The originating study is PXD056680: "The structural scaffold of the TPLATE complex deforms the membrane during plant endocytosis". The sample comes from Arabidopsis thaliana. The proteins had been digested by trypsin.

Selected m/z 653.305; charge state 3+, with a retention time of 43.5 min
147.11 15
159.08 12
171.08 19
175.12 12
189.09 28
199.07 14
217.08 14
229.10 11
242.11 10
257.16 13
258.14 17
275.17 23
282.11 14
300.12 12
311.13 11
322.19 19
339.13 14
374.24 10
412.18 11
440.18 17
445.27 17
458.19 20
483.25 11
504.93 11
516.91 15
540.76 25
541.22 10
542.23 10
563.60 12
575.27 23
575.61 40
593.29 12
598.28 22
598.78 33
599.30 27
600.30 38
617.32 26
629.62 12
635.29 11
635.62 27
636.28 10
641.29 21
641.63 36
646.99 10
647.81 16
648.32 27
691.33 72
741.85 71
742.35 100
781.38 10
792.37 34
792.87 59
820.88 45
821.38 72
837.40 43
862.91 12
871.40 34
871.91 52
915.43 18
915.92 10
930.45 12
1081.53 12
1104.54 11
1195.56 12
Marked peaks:
m/z 147.11: y1 +K
m/z 275.17: y2 +Q
m/z 374.24: y3 +V
m/z 445.27: y4 +A
m/z 617.32: y6 +GD
m/z 837.40: y8 +GY
m/z 483.25: y9^2 +K
m/z 540.76: y10^2 +D
m/z 1195.56: y11 +D
m/z 598.28: y11^2
m/z 647.81: y12^2 +V
m/z 691.33: y13^2 +S
m/z 741.85: y14^2 +T
m/z 792.37: y15^2 +T
m/z 820.88: y16^2 +G
m/z 871.40: y17^2 +T
m/z 217.08: b2 +ES
m/z 257.16: y2-H2O
m/z 258.14: y2-NH3
m/z 599.30: y6-H2O
m/z 600.30: y6-NH3
m/z 862.91: y17-NH3^2
m/z 199.07: b2-H2O
m/z 300.12: b3-H2O
m/z 458.19: b5-H2O
m/z 189.09: a2
m/z 159.08: internal TG
m/z 742.35: y14^2 iso1
m/z 792.87: y15^2 iso1
m/z 821.38: y16^2 iso1
m/z 871.91: y17^2 iso1
Proposed peptide: ESTGTTSVDDKGYGDAVQK
Probability: 0.99
Close rivals: none
Elemental formula: C80H128N22O35; Calculated mass: 1956.8912 Da; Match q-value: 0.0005; Protein's organism: Arabidopsis thaliana; Observed mass: 1956.893 Da; Stretches of unproven order: E1-S2, G12-Y13, G14-D15